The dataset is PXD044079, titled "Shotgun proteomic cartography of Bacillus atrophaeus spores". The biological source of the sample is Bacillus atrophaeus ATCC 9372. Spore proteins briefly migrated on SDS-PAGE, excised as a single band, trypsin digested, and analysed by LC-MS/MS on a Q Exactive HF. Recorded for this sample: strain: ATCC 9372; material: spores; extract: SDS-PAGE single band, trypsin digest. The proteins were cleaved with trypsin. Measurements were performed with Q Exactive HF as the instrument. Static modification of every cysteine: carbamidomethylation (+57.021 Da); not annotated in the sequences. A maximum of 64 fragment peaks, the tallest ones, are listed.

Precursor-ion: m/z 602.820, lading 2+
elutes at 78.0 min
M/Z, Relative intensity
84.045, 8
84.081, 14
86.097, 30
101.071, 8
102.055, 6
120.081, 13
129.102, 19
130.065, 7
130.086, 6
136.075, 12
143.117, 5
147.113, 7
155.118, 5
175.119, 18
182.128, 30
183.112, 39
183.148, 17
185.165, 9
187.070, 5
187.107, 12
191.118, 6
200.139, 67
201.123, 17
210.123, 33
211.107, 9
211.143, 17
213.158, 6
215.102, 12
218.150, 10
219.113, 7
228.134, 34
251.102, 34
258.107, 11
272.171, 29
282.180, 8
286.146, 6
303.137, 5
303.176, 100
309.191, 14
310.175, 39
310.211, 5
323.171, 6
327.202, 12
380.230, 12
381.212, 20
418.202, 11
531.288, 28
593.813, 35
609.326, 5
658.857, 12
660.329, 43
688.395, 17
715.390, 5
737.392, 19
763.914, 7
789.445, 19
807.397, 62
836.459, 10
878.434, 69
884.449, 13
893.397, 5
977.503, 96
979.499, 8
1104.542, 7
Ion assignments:
m/z 175.119: y1 +R
m/z 303.176: y2 +Q
m/z 418.202: y3 +D
m/z 531.288: y4 +I
m/z 660.329: y5 +E
m/z 807.397: y6 +F
m/z 878.434: y7 +A
m/z 977.503: y8 +V
m/z 228.134: b2 +QV
m/z 327.202: b3 +V
m/z 210.123: b2-H2O
m/z 211.107: b2-NH3
m/z 309.191: b3-H2O
m/z 310.175: b3-NH3
m/z 380.230: b4-H2O
m/z 381.212: b4-NH3
m/z 884.449: b8-H2O
m/z 101.071: a1
m/z 200.139: a2
m/z 593.813: prec-H2O++
m/z 191.118: internal AF-CO
m/z 219.113: internal AF
m/z 84.045: imm(E-H2O)
m/z 86.097: imm(L/I)
m/z 102.055: imm(E)
m/z 120.081: imm(F)
Best hit: QVVAFEIDQR
Certainty: 0.99
Close rivals: -
PTMs: none; Elemental formula: C53H85N15O17; Backbone bonds with an ion: 8 of 9; Source protein: Ribosomal RNA small subunit methyltransferase A (ksgA, A0ABM5M3K5); Position in protein: 72-81; Observed mass: 1203.625 Da; Order taken from the database: Q1-V2